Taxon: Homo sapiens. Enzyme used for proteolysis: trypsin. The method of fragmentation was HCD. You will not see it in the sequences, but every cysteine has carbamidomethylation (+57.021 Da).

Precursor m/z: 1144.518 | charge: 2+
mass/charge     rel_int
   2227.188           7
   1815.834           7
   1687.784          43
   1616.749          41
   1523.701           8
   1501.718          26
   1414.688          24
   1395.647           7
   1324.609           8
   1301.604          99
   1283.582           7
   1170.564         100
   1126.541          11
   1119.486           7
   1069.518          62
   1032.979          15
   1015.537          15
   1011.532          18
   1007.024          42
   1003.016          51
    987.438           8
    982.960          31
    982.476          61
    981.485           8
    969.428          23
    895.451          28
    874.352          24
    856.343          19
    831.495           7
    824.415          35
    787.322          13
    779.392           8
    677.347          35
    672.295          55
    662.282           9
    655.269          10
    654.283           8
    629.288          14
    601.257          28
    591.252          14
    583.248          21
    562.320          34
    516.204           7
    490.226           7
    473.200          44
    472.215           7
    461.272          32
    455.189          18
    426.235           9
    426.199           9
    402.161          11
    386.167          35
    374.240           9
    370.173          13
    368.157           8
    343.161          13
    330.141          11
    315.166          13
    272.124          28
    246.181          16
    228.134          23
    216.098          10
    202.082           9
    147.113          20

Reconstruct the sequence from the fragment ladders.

The precursor's neutral mass is 2287.021 Da, given m/z 1144.518 and charge 2+.

The y series is read from the C-terminus and starts from water plus a proton (19.018):
y1 147.113: +128.095 = K
y2 246.181: +99.068 = V
y3 374.240: +128.059 = Q
y4 461.272: +87.032 = S
y5 562.320: +101.048 = T
y6 677.347: +115.027 = D
y7 824.415: +147.068 = F
y8 895.451: +71.036 = A
y9 982.476: +87.025 = S
y10 1069.518: +87.042 = S
y11 1170.564: +101.046 = T
y12 1301.604: +131.040 = M
y13 1414.688: +113.084 = L/I
y14 1501.718: +87.030 = S
y15 1616.749: +115.031 = D
y16 1687.784: +71.035 = A
y17 1815.834: +128.050 = Q
Final y -> MH+: 472.19 = an unresolved gap

b ions, from the N-terminus, starting at a proton (1.007):
b2 272.124: +271.117 = a gap (could be D + R, in either order)
b3 386.167: +114.043 = N
b4 473.200: +87.033 = S
b5 601.257: +128.057 = Q
b6 672.295: +71.038 = A
b7 787.322: +115.027 = D
b8 874.352: +87.030 = S
b9 987.438: +113.086 = L/I

Putting the steps together: <271.117>NSQADSLMTSSAFDTSQVK. This is not a full sequence. L = Leu or Ile.

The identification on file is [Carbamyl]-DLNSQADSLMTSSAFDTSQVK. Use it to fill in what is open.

[Carbamyl]-DL weighs 271.117, for the gap of 271.117.
Peptide mass: 2287.027 Da (calculated).

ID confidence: 0.99
Fragment assignments:
- 1170.564: y11
- 1301.604: y12
- 1069.518: y10
- 982.476: y9
- 672.295: b6
- 473.200: b4
- 1687.784: y16
- 1616.749: y15
- 386.167: b3
- 677.347: y6
- 824.415: y7
- 562.320: y5
- 461.272: y4
- 272.124: b2
- 895.451: y8
- 601.257: b5
- 1501.718: y14
- 874.352: b8
- 1414.688: y13
- 228.134: int(LN)
- 969.428: b9-18
- 583.248: b5-18
- 147.113: y1
- 856.343: b8-18
- 455.189: b4-18
- 246.181: y2
- 787.322: b7
- 315.166: int(LNS)
- 402.161: int(SQAD)
- 330.141: int(NSQ)
- 216.098: int(SQ)
- 655.269: b6-17
- 374.240: y3
- 202.082: int(NS)
- 368.157: b3-18
- 987.438: b9
- 654.283: b6-18
- 1283.582: y12-18
- 1815.834: y17